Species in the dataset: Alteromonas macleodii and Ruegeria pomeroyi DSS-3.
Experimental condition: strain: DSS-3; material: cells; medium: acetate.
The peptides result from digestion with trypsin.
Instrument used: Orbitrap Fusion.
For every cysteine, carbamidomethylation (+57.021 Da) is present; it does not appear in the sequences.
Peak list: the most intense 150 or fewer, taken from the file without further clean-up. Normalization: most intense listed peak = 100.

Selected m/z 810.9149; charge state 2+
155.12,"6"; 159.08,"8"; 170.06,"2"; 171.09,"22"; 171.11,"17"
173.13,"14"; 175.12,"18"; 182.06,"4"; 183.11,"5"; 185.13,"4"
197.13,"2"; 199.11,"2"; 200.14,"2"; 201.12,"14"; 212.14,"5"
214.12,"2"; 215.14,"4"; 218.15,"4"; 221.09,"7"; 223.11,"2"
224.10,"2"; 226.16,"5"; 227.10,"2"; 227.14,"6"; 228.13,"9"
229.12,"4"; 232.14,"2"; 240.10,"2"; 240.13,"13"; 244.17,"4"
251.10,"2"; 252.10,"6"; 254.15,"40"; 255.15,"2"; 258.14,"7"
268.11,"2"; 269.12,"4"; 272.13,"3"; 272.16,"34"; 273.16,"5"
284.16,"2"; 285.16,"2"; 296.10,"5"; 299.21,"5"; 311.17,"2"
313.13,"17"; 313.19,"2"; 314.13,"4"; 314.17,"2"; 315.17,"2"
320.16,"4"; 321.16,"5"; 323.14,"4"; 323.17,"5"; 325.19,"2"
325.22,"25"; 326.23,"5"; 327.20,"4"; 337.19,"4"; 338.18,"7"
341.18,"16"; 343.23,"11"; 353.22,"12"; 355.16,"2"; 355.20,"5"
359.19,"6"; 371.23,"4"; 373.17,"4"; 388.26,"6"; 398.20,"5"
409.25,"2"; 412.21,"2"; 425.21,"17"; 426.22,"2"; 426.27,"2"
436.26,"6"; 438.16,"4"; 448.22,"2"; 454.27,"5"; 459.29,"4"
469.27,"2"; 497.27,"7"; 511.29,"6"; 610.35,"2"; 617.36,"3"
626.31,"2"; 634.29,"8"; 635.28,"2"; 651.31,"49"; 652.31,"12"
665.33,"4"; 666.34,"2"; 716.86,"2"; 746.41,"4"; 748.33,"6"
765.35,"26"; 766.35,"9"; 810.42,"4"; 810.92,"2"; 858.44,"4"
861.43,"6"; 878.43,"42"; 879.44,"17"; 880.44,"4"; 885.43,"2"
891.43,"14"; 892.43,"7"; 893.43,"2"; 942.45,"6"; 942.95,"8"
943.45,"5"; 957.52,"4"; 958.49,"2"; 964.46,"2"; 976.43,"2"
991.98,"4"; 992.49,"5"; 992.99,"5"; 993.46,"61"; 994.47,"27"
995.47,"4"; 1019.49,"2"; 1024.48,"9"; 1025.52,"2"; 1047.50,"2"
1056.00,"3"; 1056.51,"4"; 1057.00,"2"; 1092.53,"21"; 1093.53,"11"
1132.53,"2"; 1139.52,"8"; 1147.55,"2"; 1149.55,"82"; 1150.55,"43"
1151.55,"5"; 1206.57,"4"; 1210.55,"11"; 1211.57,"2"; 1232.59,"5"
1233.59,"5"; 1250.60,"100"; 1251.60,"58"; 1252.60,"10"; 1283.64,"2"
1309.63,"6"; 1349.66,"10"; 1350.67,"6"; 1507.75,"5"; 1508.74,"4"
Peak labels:
* 175.12 = y1 +R
* 338.18 = y2 +Y
* 425.21 = y3 +S
* 651.31 = y5 +PE
* 765.35 = y6 +N
* 878.43 = y7 +L
* 993.46 = y8 +D
* 1092.53 = y9 +V
* 1149.55 = y10 +G
* 1250.60 = y11 +T
* 1349.66 = y12 +V
* 1507.75 = y14 +GT
* 171.11 = b2 +IG
* 272.16 = b3 +T
* 371.23 = b4 +V
* 1283.64 = b13
* 321.16 = y2-NH3
* 634.29 = y5-NH3
* 748.33 = y6-NH3
* 976.43 = y8-NH3
* 1132.53 = y10-NH3
* 1232.59 = y11-H2O
* 716.86 = y13-H2O²⁺
* 254.15 = b3-H2O
* 353.22 = b4-H2O
* 454.27 = b5-H2O
* 511.29 = b6-H2O
* 610.35 = b7-H2O
* 244.17 = a3
* 343.23 = a4
* 810.92 = p²⁺
* 159.08 = GT internal
* 173.13 = TV-CO internal
* 183.11 = TV-H2O internal
* 199.11 = PE-CO internal
* 200.14 = LN-CO internal
* 201.12 = TV internal
* 223.11 = SY-CO internal
* 227.10 = PE internal
* 228.13 = LN internal
* 229.12 = DL internal
* 240.13 = GTV-H2O internal
* 251.10 = SY internal
* 258.14 = GTV internal
* 314.13 = PES internal
* 325.19 = LNP internal
* 359.19 = GTVT internal
* 373.17 = TGVD internal
* 255.15 = b3-H2O M+1
* 273.16 = b3 M+1
* 426.22 = y3 M+1
* 652.31 = y5 M+1
* 766.35 = y6 M+1
* 879.44 = y7 M+1
* 880.44 = y7 M+2
* 994.47 = y8 M+1
* 995.47 = y8 M+2
* 1093.53 = y9 M+1
* 1150.55 = y10 M+1
* 1151.55 = y10 M+2
* 1233.59 = y11-H2O M+1
* 1251.60 = y11 M+1
* 1252.60 = y11 M+2
* 1350.67 = y12 M+1
* 1508.74 = y14 M+1
Potential peptides:
1. IGTVTGVDLNPESYR [99%]
Monoisotopic mass: 1619.8155 Da | Intensity explained: 70% | Bonds covered: 13 of 14 | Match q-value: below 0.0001 | Organism: Ruegeria pomeroyi